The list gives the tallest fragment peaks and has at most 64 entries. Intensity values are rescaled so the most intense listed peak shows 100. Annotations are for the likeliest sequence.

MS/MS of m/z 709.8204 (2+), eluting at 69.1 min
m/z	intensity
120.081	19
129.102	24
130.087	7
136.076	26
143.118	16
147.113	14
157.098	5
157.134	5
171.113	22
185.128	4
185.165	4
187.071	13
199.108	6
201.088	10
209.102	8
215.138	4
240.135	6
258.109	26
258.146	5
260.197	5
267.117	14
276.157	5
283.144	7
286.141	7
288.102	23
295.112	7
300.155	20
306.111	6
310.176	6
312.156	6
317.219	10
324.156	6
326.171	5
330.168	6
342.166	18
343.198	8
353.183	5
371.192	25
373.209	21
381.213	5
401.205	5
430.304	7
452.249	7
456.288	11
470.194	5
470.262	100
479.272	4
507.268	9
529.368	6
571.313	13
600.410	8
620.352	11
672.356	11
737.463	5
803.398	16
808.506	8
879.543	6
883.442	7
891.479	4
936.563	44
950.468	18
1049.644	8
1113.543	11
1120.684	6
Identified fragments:
147.113 → y1
276.157 → y2
373.209 → y3
470.262 → y4
571.313 → y5
672.356 → y6
803.398 → y7
950.468 → y8
306.111 → b3
129.102 → y1-18
130.087 → y1-17
258.146 → y2-18
452.249 → y4-18
288.102 → b3-18
324.156 → int(PPE)
120.081 → immonium F
136.076 → immonium Y
Leading candidate: SSMYFMTTPPEK
How sure: very strong
Runners-up: none found
Chemical formula: C63H95N13O20S2; Matched intensity: 42%; Backbone bonds with an ion: 9 of 11; Residues the ladder does not order: S1-M3
Probable second peptide in the scan: IGEAIGAAHAVIGLK, 2+, precursor 710.42. Ions: b2 171.113, y2 260.197, b3 300.155, y3 317.219, b4 371.192, y4 430.304, y5 529.368, y6 600.410, y8 808.506, y9 879.543, y10 936.563, y11 1049.644, y12 1120.684

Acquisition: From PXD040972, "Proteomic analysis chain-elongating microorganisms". Recorded for this sample: organism: Clostridium kluyveri-dominated enrichment culture; material: cell pellet; medium: mineral medium. Digestion protease: trypsin. Spectra were recorded on Q Exactive using HCD fragmentation.